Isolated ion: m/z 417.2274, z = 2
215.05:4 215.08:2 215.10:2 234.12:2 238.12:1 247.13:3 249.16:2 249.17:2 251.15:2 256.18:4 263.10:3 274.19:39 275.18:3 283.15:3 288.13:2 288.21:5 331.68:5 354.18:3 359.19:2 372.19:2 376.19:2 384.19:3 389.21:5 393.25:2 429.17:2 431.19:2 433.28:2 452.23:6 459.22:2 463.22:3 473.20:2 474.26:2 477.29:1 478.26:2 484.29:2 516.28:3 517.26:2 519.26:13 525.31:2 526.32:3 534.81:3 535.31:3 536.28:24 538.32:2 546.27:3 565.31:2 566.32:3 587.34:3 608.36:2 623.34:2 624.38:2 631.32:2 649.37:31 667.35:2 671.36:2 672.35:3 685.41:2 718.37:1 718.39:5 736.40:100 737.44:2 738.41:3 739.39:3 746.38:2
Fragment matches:
274.19 y2
389.21 y3
536.28 y4
649.37 y5
736.40 y6
256.18 y2-H2O
372.19 y3-NH3
519.26 y4-NH3
718.39 y6-H2O
263.10 internal-FD
463.22 internal-SLFD
Suggested sequence: PSLFDVR (prob. 99%)
Mods: none
Theoretical neutral mass: 832.4443 Da
Precursor mass error: -4.9 ppm
Explained intensity: 65%
Bonds covered: 5 of 6
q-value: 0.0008
Species: Caulobacter vibrioides
Observed mass: 832.440 Da
Residues whose order the peaks leave open: V6-R7

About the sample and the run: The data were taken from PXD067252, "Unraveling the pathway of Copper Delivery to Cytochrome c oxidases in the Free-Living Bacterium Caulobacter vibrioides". The origin of the sample is Caulobacter vibrioides NA1000. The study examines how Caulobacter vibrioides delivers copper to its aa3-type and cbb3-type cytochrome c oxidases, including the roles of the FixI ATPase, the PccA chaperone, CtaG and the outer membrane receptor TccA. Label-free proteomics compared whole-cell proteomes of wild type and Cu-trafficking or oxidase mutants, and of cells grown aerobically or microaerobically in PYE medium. Sample details: strain: NA1000; material: whole cells. Digested with trypsin. Run on timsTOF Pro.